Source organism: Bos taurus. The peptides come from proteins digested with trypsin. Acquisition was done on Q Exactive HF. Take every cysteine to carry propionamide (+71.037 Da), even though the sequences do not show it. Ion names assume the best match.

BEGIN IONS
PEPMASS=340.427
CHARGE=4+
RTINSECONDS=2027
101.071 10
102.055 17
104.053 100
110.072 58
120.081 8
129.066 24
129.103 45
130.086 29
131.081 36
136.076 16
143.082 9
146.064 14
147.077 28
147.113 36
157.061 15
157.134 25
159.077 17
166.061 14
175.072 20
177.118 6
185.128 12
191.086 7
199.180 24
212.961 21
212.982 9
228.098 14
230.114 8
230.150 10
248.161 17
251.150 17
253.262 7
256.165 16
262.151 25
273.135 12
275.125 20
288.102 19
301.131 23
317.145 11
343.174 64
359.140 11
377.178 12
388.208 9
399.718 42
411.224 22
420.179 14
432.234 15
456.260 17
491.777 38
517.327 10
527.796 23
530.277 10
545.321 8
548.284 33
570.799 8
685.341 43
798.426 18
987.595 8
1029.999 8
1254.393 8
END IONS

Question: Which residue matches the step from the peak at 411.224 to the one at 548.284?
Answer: It works out to 137.060, which fits histidine (H) (residue mass 137.059).

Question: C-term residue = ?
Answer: Lysine [K].

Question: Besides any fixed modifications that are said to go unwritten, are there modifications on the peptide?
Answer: No modifications to list.

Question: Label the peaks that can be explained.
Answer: 104.053 imm(M), 110.072 imm(H), 129.103 y1-18, 130.086 y1-17, 131.081 int. SA-28, 136.076 imm(Y), 143.082 int. AA, 147.077 int. SS-28, 147.113 y1, 157.061 int. SS-18, 157.134 int. AL-28, 159.077 int. SA, 175.072 int. SS, 185.128 int. AL, 191.086 a2, 230.114 int. SAA, 230.150 y2-18, 248.161 y2, 251.150 int. IH, 256.165 int. AAL, 273.135 int. HY-28, 275.125 int. HH, 288.102 b3-18, 301.131 int. HY, 317.145 int. SSAA, 343.174 y5^2, 359.140 b4-18, 388.208 int. IHH, 399.718 y6^2, 411.224 y3, 456.260 y7^2, 491.777 y8^2, 530.277 y4-18, 548.284 y4, 685.341 y5, 798.426 y6

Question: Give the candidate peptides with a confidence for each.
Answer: MSSAALIHHYTK (99%)

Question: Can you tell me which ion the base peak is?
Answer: m/z 104.053 is labelled imm(M), which refers to the immonium ion of methionine.

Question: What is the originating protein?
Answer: 4-hydroxy-2-oxoglutarate aldolase, mitochondrial (HOGA1, Q0P5I5), residues 145 to 156.

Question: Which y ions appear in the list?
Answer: y1, y2, y3, y4, y5, y6, y7 and y8.